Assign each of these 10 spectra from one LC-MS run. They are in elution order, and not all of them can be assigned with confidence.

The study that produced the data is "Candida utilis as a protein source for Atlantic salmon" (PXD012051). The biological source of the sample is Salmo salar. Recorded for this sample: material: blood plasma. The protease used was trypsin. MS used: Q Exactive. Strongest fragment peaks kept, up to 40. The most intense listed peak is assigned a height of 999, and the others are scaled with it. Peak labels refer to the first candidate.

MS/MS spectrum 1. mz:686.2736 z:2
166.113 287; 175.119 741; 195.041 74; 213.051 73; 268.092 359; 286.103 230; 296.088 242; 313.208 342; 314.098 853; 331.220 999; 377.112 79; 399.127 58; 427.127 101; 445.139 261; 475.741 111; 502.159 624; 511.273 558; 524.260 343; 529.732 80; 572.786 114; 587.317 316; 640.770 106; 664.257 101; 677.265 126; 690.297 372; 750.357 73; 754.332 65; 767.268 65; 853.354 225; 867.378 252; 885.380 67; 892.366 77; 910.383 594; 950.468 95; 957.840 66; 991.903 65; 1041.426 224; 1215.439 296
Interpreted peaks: y_1+ +R (175.119), y_2+ +R (331.220), y_8++ (529.732), b_2+ +DN(-nh3) (213.051), b_3+ +T (314.098), b_4+ +M (445.139), b_5+ +G (502.159), y_2-H2O+ (313.208), y_5-NH3+ (690.297), y_6-NH3+ (853.354), y_7-NH3+ (910.383), y_8-NH3+ (1041.426), b_2-H2O+ (195.041), b_3-H2O+ (296.088), b_4-H2O+ (427.127), a_3+ (286.103), parent-H2O++ (677.265), internal TC(cam)D (377.112)
Putative IDs: {"DN(-nh3)TMGYTC(cam)DRR": "75%"}

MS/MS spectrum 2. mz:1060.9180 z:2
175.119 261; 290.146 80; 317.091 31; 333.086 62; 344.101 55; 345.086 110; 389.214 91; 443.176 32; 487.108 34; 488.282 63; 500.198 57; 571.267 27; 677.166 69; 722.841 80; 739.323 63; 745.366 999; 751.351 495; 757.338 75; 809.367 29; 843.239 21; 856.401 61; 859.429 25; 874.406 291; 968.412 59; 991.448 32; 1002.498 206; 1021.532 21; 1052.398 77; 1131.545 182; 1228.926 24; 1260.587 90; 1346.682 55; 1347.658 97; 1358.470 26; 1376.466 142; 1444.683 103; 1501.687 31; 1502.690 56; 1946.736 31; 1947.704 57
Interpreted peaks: y_1+ +R (175.119), y_2+ +D (290.146), y_3+ +V (389.214), y_4+ +V (488.282), y_6+ +PC(cam) (745.366), y_7+ +E (874.406), y_8+ +K (1002.498), y_9+ +E (1131.545), y_10+ +E (1260.587), y_12+ +PS (1444.683), y_12++ (722.841), y_13+ +G (1501.687), y_13++ (751.351), b_4+ (345.086), b_7+ +C(cam)DG (677.166), b_13+ (1376.466), y_7-H2O+ (856.401), b_5-H2O+ (487.108), b_9-H2O+ (843.239), b_13-H2O+ (1358.470), a_4+ (317.091), parent-NH3++ (1052.398), internal C(cam)DG (333.086), internal PSEE (443.176), internal PSEEK (571.267), y_13+ M+1 (1502.690)
Putative IDs: {"C(pyrocam)GGSC(cam)DGPSEEKEPC(cam)VVDR": "70%"}

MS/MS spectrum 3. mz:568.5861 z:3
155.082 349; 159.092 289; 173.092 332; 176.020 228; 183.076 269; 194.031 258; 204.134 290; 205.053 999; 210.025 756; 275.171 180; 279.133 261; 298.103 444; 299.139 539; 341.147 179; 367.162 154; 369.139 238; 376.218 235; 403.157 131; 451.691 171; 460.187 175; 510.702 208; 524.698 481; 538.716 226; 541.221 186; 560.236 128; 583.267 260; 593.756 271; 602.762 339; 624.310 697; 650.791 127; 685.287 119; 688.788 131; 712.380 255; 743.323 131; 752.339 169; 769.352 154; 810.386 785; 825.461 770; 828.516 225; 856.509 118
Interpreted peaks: y_2+ +GK (204.134), y_3+ +A (275.171), y_4+ +T (376.218), y_12++ (602.762), y_15++ +DAI (752.339), y_12-H2O++ (593.756), y_13-NH3++ (650.791), y_15-H2O++ (743.323), b_2-H2O+ (183.076), b_3-H2O+ (298.103), b_4-H2O+ (369.139), a_2+ (173.092)
Putative IDs: {"EADAIAVDGGEVYTAGK plus a calcium ion in place of two protons (+37.947 Da), site not determined": "40%"}

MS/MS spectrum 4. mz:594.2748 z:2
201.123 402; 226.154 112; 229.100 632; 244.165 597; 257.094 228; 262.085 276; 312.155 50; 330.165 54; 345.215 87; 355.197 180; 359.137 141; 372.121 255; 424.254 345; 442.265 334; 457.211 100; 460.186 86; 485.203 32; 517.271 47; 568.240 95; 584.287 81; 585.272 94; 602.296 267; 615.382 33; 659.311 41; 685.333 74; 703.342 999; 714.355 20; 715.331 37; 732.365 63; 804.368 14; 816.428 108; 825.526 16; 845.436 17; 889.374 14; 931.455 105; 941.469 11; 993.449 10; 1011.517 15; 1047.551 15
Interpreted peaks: y_2+ +PK (244.165), y_3+ +T (345.215), y_4+ +P (442.265), y_5+ +C(cam) (602.296), y_6+ +T (703.342), y_7+ +I (816.428), y_8+ +D (931.455), b_2+ +C(pyrocam)I (257.094), b_3+ +D (372.121), b_4+ +I (485.203), y_2-H2O+ (226.154), y_4-H2O+ (424.254), y_5-H2O+ (584.287), y_6-H2O+ (685.333), b_5-H2O+ (568.240), a_2+ (229.100), a_4+ (457.211), parent-H2O++ (585.272), internal TC(cam) (262.085), internal DIT-H2O (312.155), internal DIT (330.165), internal TC(cam)P (359.137), internal TC(cam)PT (460.186)
Putative IDs: {"C(pyrocam)IDITC(cam)PTPK": "75%"}

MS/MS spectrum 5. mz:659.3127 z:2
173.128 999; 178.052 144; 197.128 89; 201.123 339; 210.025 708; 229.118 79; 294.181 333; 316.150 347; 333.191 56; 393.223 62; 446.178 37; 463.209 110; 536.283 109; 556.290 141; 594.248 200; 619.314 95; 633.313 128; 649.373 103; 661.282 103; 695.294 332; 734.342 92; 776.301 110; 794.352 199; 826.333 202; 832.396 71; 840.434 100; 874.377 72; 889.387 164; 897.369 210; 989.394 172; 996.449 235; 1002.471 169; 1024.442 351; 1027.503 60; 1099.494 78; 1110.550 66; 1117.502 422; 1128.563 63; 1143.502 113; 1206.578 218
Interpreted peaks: y_2+ +FK (294.181), y_5+ +D(na)TE (661.282), y_6+ +D (776.301), y_7+ +L (889.387), y_8+ +L (1002.471), y_9+ +D (1117.502), b_2+ +SI (201.123), b_3+ +D (316.150), b_7+ (794.352), b_9+ +TE (1024.442), y_9-H2O+ (1099.494), a_2+ (173.128), a_9+ (996.449), internal ID (229.118)
Putative IDs: {"SIDLLDDTEFK + a sodium ion in place of a proton (+21.982 Da) (site open)": "90%"}

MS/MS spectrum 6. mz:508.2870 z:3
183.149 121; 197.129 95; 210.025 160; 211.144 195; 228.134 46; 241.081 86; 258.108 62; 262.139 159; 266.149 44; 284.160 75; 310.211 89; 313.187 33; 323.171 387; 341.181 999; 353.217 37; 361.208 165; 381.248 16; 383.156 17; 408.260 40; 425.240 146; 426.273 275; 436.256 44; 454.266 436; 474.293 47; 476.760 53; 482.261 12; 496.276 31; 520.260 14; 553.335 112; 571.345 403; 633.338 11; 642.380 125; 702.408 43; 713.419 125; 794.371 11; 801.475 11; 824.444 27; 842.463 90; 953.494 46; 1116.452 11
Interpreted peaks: y_2+ +DK (262.139), y_3+ +V (361.208), y_4+ +L (474.293), y_5+ +P (571.345), y_6+ +A (642.380), y_7+ +A (713.419), y_8+ +E (842.463), b_2+ +(+26)-IG (197.129), b_3+ +S (284.160), b_4+ +G (341.181), b_5+ +L (454.266), b_6+ +V (553.335), y_8-H2O+ (824.444), y_9-NH3+ (953.494), y_9-H2O++ (476.760), b_3-H2O+ (266.149), b_4-H2O+ (323.171), b_5-H2O+ (436.256), a_4+ (313.187), a_5+ (426.273), internal PL-CO (183.149), internal PL (211.144), internal VQ (228.134), internal QE (258.108), internal PLV (310.211), internal AAPL (353.217), internal APLV (381.248), internal PLVD (425.240)
Putative IDs: {"(+26)-IGSGLVQEAAPLVDK": "90%"}
Mass error: -0.7 ppm

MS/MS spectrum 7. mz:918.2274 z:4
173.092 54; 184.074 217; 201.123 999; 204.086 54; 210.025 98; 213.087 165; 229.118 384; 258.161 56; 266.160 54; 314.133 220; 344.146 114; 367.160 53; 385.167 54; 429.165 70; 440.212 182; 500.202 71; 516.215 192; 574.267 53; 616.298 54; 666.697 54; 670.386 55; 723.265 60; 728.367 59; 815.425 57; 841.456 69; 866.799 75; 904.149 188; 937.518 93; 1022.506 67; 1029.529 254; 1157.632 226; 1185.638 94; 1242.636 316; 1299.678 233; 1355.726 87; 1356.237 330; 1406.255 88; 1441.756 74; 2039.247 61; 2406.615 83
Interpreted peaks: y_6+ (670.386), y_9+ +PFD (1029.529), y_10+ +K (1157.632), y_19++ (1185.638), y_20++ +N (1242.636), y_22++ +LI (1355.726), y_22+++ (904.149), b_2+ +DL (229.118), b_3+ +D (344.146), y_2-H2O+ (266.160), a_2+ (201.123), internal TA (173.092), internal DP (213.087), internal PDT (314.133), y_22++ M+1 (1356.237)
Putative IDs: {"DLDPDTAMVLINYIFFRGKWDKPFDATLTHK picked at isotope +2": "85%"}
Chemical formula: C171H255N41O47S

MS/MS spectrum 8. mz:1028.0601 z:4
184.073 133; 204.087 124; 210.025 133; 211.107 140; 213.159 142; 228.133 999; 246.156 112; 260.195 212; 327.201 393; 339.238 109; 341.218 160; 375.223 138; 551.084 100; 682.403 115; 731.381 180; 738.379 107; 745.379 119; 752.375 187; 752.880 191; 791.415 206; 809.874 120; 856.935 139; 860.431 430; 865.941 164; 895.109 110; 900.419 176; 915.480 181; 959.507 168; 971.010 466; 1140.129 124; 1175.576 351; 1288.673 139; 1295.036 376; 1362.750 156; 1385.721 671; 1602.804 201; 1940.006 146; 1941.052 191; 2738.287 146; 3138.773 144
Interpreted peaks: y_2+ +LK (260.195), y_3+ +D (375.223), y_6+ +ENL (731.381), y_7+ +E (860.431), y_8+ +V (959.507), y_10+ +SE (1175.576), y_11+ +L (1288.673), y_17+ (1940.006), y_20++ +LIL (1140.129), y_34++ (1941.052), b_2+ +VQ (228.133), b_3+ +V (327.201), b_6+ +LEL (682.403), b_12+ (1385.721), b_15++ +ITM (865.941), b_16++ +V (915.480), b_2-NH3+ (211.107), b_14-H2O++ (791.415), b_15-H2O++ (856.935), internal VL (213.159), internal PLK (339.238), internal QVL (341.218)
Putative IDs: {"VQVLELPYRGDDITMVLILPLKDTPLSEVEENLDLK picked at isotope +1": "90%"}
Chemical formula: C185H307N43O59S

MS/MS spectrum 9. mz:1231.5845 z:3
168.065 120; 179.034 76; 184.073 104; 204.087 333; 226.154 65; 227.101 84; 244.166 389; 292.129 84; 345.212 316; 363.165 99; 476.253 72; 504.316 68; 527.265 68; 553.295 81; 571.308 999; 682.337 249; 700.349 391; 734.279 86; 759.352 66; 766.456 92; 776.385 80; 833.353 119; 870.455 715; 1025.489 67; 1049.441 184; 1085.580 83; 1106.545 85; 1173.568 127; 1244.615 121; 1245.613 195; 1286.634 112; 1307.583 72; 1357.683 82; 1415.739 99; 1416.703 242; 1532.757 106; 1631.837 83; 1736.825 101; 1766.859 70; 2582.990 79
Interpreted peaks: y_2+ +PK (244.166), y_3+ +T (345.212), y_5+ +PE (571.308), y_6+ +E (700.349), y_8+ +GL (870.455), y_11+ +C(cam)TL (1244.615), y_12+ +L (1357.683), y_15+ +TDY (1736.825), b_3+ +AYQ (363.165), b_4+ +L (476.253), b_7+ +NSV (776.385), y_2-H2O+ (226.154), y_5-H2O+ (553.295), y_6-H2O+ (682.337), internal EP (227.101), internal YQ (292.129), y_11+ M+1 (1245.613)
Putative IDs: {"AYQLNSVSELPDNFM(ox)EVTDYLC(cam)TLGLEPETPK picked at isotope +3": "80%", "AYQLN(deam)SVSELPDNFM(ox)EVTDYLC(cam)TLGLEPETPK picked at isotope +2": "5%"}

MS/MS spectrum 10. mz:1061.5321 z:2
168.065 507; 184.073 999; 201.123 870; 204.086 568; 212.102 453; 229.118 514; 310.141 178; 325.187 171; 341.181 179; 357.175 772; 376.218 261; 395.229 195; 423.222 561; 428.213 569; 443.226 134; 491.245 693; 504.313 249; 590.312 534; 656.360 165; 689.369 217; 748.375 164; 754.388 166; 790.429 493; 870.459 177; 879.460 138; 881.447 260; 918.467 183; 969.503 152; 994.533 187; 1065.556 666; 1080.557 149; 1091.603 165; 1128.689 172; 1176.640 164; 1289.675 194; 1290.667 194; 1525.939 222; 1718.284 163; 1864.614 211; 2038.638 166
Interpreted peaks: y_3+ +QTK (376.218), y_4+ +D (491.245), y_5+ +V (590.312), y_7+ +TV (790.429), y_9+ +FQ (1065.556), b_2+ +DL (229.118), b_3+ +Q (357.175), b_4+ +A (428.213), y_11-NH3+ (1289.675), a_2+ (201.123)
Putative IDs: {"DLQAQMEQLFQTVVDQTK": "90%"}
Chemical formula: C91H148N24O32S
Mass error: +4.0 ppm